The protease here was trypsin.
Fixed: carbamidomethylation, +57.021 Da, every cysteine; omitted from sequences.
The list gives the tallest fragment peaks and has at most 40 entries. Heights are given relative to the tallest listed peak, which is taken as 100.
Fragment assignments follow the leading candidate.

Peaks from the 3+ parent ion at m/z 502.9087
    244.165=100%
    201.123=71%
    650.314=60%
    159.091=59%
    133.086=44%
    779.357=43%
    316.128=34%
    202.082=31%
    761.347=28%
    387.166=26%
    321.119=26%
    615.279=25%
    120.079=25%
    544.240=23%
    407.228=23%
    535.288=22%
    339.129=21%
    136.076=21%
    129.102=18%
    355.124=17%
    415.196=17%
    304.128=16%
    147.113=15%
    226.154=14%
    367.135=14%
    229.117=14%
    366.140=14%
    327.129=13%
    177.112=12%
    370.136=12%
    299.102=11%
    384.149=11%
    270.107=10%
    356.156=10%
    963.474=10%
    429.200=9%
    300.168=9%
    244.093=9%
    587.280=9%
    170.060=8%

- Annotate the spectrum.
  {"147.113": "y1", "244.165": "y2", "407.228": "y3", "535.288": "y5", "650.314": "y6", "779.357": "y7", "963.474": "y9", "229.117": "b2", "415.196": "b3", "544.240": "b4", "615.279": "b5", "129.102": "y1-H2O", "226.154": "y2-H2O", "761.347": "y7-H2O", "201.123": "a2", "587.280": "a5", "244.093": "internal N[+0.9840]GA", "300.168": "internal LW", "316.128": "internal WE", "387.166": "internal WEA", "429.200": "internal AIEN[+0.9840]", "136.076": "imm Y", "159.091": "imm W"}

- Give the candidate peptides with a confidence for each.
  1. DLWEAIEN[+0.9840]GAYPK - very high

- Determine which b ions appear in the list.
  b2, b3, b4 and b5.

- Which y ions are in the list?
  y1, y2, y3, y5, y6, y7 and y9.